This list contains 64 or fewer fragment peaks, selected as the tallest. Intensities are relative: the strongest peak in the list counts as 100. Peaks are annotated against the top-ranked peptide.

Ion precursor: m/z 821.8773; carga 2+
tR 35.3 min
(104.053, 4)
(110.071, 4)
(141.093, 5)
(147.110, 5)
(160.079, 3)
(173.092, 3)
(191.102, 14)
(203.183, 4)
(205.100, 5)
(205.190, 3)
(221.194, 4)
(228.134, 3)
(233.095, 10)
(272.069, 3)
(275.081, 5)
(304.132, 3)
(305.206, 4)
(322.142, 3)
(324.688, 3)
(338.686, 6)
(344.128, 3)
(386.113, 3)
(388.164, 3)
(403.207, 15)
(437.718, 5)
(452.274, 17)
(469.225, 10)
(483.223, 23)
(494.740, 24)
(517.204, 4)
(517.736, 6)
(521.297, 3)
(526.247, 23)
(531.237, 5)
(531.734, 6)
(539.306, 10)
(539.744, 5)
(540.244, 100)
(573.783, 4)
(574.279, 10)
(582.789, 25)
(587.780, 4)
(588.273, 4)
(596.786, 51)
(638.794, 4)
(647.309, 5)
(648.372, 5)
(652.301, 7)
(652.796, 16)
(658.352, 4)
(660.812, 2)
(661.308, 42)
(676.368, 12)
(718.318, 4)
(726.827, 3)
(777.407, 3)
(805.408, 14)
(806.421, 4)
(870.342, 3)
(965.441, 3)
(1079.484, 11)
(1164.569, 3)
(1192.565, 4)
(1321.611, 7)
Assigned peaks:
191.102	y2
322.142	y3
452.274	b1
539.306	b2
676.368	b3
805.408	b4
965.441	b5
483.223	b5(2+)
1079.484	b6
540.244	b6(2+)
1192.565	b7
596.786	b7(2+)
1321.611	b8
661.308	b8(2+)
726.827	b9(2+)
173.092	y2-18
304.132	y3-18
521.297	b2-18
658.352	b3-18
531.237	b6-18(2+)
531.734	b6-17(2+)
587.780	b7-18(2+)
588.273	b7-17(2+)
652.301	b8-18(2+)
652.796	b8-17(2+)
718.318	b9-17(2+)
648.372	a3
1164.569	a7
205.100	int(MT-28)
228.134	int(NL)
233.095	int(MT)
275.081	int(C[+57.0215]N)
388.164	int(C[+57.0215]NL)
517.204	int(EC[+57.0215]NL)
104.053	immonium M
110.071	immonium H
Candidate peptides:
#1 [+304.2054]-FSHEC[+57.0215]NLEMTA (near certain)
Modified residues: an iTRAQ 8-plex tag on the N-terminus and carbamidomethylation on C5 | Monoisotopic mass: 1641.7434 Da | Explained intensity: 69% | Bonds covered: 9 of 10 | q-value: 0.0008 | Protein: Angiotensin-converting enzyme (C7M84_002895, A0A3R7PPB7) | Residues: 8-18 | Species: Penaeus vannamei | Precursor neutral mass: 1641.740 Da | Order not fixed by the main ion series: T10-A11

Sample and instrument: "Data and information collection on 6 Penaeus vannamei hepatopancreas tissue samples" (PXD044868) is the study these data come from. Sampled organism(s): Penaeus vannamei. The sample: material: hepatopancreas; treatment: white spot syndrome virus infection; time: 12 h post infection. Cleaved with trypsin. What were the spectra measured on? Q Exactive HF.